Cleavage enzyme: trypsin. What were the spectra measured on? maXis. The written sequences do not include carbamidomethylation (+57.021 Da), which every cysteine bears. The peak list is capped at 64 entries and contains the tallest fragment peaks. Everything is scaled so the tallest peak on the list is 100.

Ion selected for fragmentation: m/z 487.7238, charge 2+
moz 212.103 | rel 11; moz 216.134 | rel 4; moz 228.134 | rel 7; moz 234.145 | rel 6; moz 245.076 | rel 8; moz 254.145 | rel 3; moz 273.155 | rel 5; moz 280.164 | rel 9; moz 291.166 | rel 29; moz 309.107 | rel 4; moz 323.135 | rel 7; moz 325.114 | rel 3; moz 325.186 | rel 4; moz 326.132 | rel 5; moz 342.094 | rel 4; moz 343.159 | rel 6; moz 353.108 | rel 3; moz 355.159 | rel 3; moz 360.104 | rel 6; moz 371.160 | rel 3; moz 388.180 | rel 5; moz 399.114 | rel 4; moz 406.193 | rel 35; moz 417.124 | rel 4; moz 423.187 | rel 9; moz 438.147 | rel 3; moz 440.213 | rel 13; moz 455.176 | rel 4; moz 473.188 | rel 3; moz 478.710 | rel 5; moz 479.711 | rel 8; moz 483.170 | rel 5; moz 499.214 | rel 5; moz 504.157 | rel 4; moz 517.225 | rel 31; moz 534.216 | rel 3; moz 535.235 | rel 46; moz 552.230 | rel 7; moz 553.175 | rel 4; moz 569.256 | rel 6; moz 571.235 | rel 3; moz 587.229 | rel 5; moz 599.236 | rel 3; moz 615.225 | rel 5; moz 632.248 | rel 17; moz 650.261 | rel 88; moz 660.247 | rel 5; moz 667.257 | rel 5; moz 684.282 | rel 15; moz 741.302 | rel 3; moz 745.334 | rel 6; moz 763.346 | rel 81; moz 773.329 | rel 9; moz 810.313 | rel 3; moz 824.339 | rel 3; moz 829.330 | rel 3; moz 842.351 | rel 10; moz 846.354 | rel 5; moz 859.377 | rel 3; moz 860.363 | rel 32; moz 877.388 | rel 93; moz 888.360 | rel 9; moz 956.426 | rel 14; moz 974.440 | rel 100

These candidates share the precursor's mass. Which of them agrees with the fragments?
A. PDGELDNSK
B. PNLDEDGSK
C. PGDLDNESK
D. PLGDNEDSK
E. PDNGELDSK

Option: B; peptide: PNLDEDGSK.

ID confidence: 99%
Peak labels: 212.103 is b2; 216.134 is y2-H2O; 228.134 is int. NL; 234.145 is y2; 245.076 is int. DE; 273.155 is y3-H2O; 291.166 is y3; 325.186 is b3; 342.094 is int. DED-H2O; 343.159 is int. NLD; 360.104 is int. DED; 388.180 is y4-H2O; 406.193 is y4; 417.124 is int. DEDG; 423.187 is b4-NH3; 440.213 is b4; 473.188 is int. LDED; 517.225 is y5-H2O; 535.235 is y5; 552.230 is b5-NH3; 569.256 is b5; 632.248 is y6-H2O; 650.261 is y6; 667.257 is b6-NH3; 684.282 is b6; 741.302 is b7; 745.334 is y7-H2O; 763.346 is y7; 859.377 is y8-H2O; 860.363 is y8-NH3; 877.388 is y8; 974.440 is prec